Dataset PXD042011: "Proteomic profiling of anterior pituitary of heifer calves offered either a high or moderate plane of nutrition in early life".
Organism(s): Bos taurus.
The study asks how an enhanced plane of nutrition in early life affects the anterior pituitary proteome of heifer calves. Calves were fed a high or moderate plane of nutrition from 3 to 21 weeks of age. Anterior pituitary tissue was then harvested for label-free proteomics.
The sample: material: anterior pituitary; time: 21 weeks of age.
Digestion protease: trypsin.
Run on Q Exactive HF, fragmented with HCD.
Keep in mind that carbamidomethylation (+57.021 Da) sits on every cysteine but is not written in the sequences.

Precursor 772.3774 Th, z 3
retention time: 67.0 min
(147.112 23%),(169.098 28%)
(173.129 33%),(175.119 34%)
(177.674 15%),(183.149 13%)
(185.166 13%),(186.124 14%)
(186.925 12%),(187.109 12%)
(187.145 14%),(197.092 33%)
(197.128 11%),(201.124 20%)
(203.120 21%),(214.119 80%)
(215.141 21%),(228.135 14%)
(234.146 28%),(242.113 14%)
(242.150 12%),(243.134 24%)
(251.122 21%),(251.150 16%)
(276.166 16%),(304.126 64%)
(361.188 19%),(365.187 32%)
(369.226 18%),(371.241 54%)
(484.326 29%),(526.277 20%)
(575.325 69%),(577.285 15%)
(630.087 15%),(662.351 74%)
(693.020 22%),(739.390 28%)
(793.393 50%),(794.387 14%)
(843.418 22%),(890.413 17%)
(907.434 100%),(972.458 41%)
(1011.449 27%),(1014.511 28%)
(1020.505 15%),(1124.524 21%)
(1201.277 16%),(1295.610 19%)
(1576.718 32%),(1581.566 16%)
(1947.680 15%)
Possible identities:
1. VNFQIHPEGGESINMSPLMSK (0.99)
PTMs: none; Elemental formula: C100H159N27O32S2; Mass error: +0.8 ppm; Cleavages seen: 11 of 20; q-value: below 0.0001; Protein's organism: Bos taurus; Precursor neutral mass: 2314.110 Da; Order not fixed by the main ion series: V1-N2, Q4-H6, P7-S12, P17-L18
Peak annotations: {"y1": 147.112, "internal SI-28": 173.129, "a2": 186.124, "b2-17": 197.092, "internal SI": 201.124, "b2": 214.119, "internal IN": 228.135, "y2": 234.146, "internal QI": 242.150, "internal IH": 251.150, "b3": 361.188, "y3": 365.187, "internal FQIH": 526.277, "y5": 575.325, "y6": 662.351, "b6": 739.390, "y7": 793.393, "y8-17": 890.413, "y8": 907.434, "y9": 1020.505, "b12": 1295.610, "y15": 1576.718}